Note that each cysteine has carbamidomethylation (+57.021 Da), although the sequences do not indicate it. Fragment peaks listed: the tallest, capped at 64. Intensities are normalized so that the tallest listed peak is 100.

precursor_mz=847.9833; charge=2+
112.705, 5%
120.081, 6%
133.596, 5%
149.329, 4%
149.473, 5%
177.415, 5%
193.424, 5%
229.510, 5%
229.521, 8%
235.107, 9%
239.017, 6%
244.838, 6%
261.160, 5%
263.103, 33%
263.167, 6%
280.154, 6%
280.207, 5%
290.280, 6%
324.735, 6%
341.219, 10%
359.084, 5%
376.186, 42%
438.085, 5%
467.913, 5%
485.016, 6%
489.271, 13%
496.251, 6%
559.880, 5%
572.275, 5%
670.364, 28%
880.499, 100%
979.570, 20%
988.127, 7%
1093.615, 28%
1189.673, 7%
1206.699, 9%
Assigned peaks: 120.081 is immonium F | 235.107 is a2 | 261.160 is FI internal | 263.103 is b2 | 341.219 is LLN internal | 376.186 is b3 | 489.271 is b4 | 496.251 is PQAQA internal | 670.364 is y6 | 880.499 is y8 | 979.570 is y9 | 1093.615 is y10 | 1189.673 is y11-NH3 | 1206.699 is y11
Candidate sequences:
1. DFILLNVPIPQAQAR (very strong, 99%)
Modified residues: none
Formula: C78H127N21O21
Mass error: +0.3 ppm
Explained intensity: 72%
Backbone bonds with an ion: 7 of 14
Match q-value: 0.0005
Observed mass: 1693.952 Da

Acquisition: Protease: trypsin. The mass spectrometer was Q Exactive.